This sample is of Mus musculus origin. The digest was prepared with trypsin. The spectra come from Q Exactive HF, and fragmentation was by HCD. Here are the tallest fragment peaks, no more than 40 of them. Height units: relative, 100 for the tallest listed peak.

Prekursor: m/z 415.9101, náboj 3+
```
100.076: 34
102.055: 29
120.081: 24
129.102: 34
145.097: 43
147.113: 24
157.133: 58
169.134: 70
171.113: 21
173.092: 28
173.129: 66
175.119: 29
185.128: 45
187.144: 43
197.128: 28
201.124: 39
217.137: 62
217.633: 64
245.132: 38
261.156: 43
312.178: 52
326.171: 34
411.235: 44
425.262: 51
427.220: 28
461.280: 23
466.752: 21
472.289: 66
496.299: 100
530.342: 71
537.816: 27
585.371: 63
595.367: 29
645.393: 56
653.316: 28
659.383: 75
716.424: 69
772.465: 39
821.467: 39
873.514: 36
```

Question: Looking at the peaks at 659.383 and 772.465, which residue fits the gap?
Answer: Measured gap 113.082 versus residue mass 113.084: a match to leucine or isoleucine (L/I).

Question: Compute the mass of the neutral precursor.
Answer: The m/z less the proton mass (1.00728), all multiplied by 3, is 1244.708 Da.

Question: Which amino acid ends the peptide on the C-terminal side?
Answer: Lysine (K)

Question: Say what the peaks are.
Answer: 659.383 is y6, 530.342 is y5, 145.097 is a2, 772.465 is y7, 873.514 is y8, 129.102 is y1-H2O, 102.055 is immonium E, 173.092 is b2, 147.113 is y1

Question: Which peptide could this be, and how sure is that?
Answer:
1) ATSLTLEGGRLK - 0.99
Likely co-fragmented peptide: TPVEPEVAIHR/3 at m/z 416.56, with 175.119 is y1, 312.178 is y2, 425.262 is y3, 427.220 is b4, 496.299 is y4, 595.367 is y5, 653.316 is b6, 821.467 is y7